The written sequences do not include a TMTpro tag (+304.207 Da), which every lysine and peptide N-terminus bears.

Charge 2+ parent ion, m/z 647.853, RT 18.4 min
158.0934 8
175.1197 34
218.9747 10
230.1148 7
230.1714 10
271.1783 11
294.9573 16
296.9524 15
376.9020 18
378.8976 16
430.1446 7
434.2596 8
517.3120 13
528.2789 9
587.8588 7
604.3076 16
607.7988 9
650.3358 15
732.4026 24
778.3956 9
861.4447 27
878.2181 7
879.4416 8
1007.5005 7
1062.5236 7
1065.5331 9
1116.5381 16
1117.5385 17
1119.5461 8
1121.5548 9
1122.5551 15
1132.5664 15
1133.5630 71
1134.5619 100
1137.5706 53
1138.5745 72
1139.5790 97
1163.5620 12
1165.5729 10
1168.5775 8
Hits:
#1 EESQTQIR (0.99)
Modifications: only the fixed ones
Calculated mass: 1293.6849 Da
Explained intensity: 20%
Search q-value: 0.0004
Protein: Liprin-alpha-3 (Ppfia3, P60469)
Protein's organism: Mus musculus
Stretches of unproven order: none
Fragment assignments: 158.0934 [y1-NH3], 175.1197 [y1], 271.1783 [y2-NH3], 434.2596 [b1], 517.3120 [y4], 650.3358 [b3], 732.4026 [y6], 778.3956 [b4], 861.4447 [y7], 879.4416 [b5], 1007.5005 [b6]

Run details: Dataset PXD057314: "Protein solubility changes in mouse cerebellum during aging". Source organism: Mus musculus. Conditions of this sample: run type: fraction series; material: cerebellum; fraction: 20. Protein cleavage by trypsin. Fragmentation: HCD; instrument: Orbitrap Exploris 480.